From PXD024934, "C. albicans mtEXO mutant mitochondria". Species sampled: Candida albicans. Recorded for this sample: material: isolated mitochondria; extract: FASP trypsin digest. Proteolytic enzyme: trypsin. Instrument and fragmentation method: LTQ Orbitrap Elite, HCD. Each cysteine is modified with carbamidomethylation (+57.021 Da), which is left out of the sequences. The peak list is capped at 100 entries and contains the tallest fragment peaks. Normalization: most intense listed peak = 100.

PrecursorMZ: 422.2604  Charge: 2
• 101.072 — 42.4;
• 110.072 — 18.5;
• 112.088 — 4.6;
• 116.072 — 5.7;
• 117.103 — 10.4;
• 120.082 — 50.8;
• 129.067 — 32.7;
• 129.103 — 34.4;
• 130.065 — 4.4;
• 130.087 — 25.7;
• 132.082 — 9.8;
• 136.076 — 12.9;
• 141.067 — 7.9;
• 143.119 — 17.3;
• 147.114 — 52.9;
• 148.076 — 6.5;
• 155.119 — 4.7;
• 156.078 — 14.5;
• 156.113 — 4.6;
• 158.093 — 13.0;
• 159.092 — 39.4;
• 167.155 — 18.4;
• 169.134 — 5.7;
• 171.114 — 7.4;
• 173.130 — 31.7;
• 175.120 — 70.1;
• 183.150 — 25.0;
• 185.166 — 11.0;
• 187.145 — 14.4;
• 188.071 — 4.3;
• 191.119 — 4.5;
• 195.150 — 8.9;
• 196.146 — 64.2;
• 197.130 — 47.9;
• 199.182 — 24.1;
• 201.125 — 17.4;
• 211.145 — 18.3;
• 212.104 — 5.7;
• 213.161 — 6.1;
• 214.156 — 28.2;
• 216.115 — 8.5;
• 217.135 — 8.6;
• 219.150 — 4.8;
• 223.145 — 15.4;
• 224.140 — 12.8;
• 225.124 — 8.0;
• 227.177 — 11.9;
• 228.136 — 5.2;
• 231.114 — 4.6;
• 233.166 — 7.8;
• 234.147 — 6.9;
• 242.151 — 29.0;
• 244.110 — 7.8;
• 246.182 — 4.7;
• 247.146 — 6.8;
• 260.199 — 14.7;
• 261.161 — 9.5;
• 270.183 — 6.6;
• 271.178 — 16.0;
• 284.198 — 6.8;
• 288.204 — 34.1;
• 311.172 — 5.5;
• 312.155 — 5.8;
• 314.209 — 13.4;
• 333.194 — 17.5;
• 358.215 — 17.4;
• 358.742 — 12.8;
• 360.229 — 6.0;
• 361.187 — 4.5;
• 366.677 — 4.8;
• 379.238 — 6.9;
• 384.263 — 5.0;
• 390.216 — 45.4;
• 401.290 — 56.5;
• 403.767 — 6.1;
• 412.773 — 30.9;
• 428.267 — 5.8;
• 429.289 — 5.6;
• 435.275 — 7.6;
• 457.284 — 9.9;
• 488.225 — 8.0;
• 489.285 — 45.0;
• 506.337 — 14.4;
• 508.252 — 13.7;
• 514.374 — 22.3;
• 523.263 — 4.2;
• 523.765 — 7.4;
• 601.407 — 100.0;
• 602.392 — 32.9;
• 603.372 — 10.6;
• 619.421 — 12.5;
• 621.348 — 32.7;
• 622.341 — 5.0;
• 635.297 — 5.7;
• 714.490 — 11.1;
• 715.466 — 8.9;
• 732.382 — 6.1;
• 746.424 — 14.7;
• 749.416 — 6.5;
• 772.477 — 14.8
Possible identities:
1. AGLLVGWK [99%]
Elemental formula: C41H66N10O9
Calculated mass: 842.5014 Da
Precursor mass error: +5.7 ppm
Explained intensity: 26%
From protein: Ubiquinone-binding protein (CAALFM_C503530CA, A0A1D8PNQ2)
Residues: 74-81
Taxon: Candida albicans
Measured neutral mass: 842.506 Da
Interpreted peaks: 147.114 y1, 390.216 y3, 489.285 y4, 101.072 a2, 159.092 imm. W, 129.103 y1-H2O, 129.067 b2, 242.151 b3, 214.156 a3, 130.087 y1-NH3, 333.194 y2, 772.477 y7, 224.140 b3-H2O, 284.198 internal GLL, 270.183 internal LVG